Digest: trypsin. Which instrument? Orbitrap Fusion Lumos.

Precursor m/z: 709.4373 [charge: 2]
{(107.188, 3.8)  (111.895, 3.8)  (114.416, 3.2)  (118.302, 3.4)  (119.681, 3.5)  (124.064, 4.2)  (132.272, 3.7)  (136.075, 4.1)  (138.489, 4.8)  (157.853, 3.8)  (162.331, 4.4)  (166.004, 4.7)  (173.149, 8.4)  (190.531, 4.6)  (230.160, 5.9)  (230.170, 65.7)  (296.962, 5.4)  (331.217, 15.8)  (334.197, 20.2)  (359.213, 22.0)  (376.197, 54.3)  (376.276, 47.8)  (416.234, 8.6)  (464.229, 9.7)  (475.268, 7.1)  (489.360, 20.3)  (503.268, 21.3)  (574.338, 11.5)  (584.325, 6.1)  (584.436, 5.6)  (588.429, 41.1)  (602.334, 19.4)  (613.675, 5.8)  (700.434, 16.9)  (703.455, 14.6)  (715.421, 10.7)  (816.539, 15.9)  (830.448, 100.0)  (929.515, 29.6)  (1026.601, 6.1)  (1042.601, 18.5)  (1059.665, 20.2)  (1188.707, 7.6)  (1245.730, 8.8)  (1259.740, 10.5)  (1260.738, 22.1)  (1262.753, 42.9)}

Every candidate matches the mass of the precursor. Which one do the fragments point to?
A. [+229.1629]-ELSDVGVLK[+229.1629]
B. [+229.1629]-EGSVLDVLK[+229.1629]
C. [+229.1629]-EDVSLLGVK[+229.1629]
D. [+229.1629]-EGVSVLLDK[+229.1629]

Chosen: B ([+229.1629]-EGSVLDVLK[+229.1629]). Ion types: b and y; matched: 8 for A, 14 for B, 4 for C and 7 for D.

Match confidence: secure
Ion assignments: cleaved tag at 230.170, a1 at 331.217, b1 at 359.213, y1 at 376.276, b2 at 416.234, a3 at 475.268, y2 at 489.360, b3 at 503.268, a4 at 574.338, b4-H2O at 584.325, y3 at 588.429, b4 at 602.334, p-H2O²⁺ at 700.434, y4 at 703.455, b5 at 715.421, y5 at 816.539, b6 at 830.448, b7 at 929.515, b8 at 1042.601, y8 at 1059.665